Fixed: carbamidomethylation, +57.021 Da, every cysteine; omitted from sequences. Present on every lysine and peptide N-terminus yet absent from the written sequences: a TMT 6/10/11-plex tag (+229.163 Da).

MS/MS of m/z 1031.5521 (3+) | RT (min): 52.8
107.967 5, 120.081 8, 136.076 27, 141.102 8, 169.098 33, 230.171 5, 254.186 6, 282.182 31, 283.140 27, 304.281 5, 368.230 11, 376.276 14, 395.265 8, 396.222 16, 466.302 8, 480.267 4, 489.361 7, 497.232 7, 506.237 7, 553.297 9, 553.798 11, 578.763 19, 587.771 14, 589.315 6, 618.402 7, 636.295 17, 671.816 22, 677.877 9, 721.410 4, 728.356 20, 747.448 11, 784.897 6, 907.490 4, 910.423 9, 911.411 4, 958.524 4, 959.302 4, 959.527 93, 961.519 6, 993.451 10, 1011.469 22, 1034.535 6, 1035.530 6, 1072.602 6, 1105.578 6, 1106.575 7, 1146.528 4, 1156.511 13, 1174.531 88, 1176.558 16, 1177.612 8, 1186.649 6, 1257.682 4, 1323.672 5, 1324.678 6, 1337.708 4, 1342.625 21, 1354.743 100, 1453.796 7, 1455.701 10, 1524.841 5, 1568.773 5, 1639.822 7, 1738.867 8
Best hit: YELCDTYPALLAVPANIPDEELK
Probability correct: 0.99
Other candidates: none
Modified residues: only the fixed ones | Calculated monoisotopic mass: 3091.6193 Da | Mass error: +4.9 ppm | Bond coverage: 16 of 22 | Species: Rattus norvegicus | Observed mass: 3091.634 Da
Fragment assignments: {"136.076": "imm(Y)", "141.102": "int. PA-28", "169.098": "int. PA", "230.171": "whole tag", "282.182": "int. PAL", "283.140": "int. PAN", "376.276": "y(1)", "395.265": "int. PALL", "396.222": "int. PANI", "466.302": "int. PALLA", "480.267": "y(6)(2+)", "489.361": "y(2)", "618.402": "y(3)", "677.877": "y(10)(2+)", "747.448": "y(4)", "910.423": "b(5)", "959.527": "y(6)", "993.451": "b(6)-18", "1011.469": "b(6)", "1072.602": "y(7)", "1146.528": "a(7)", "1156.511": "b(7)-18", "1174.531": "b(7)", "1186.649": "y(8)", "1257.682": "y(9)", "1337.708": "y(10)-17", "1342.625": "b(9)", "1354.743": "y(10)", "1453.796": "y(11)", "1455.701": "b(10)", "1524.841": "y(12)", "1568.773": "b(11)", "1639.822": "b(12)", "1738.867": "b(13)"}

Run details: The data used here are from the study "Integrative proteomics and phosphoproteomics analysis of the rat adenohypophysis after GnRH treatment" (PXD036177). Species of origin: Rattus norvegicus. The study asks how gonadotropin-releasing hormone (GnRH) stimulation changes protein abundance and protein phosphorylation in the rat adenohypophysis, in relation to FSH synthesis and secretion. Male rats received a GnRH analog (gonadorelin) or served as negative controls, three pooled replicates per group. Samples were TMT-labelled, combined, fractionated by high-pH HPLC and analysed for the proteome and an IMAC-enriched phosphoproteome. The sample: material: adenohypophysis; multiplexed conditions: negative control and GnRH (gonadorelin) treated. The digestion used trypsin. Instrument used: Q Exactive HF. Fragmentation used: HCD.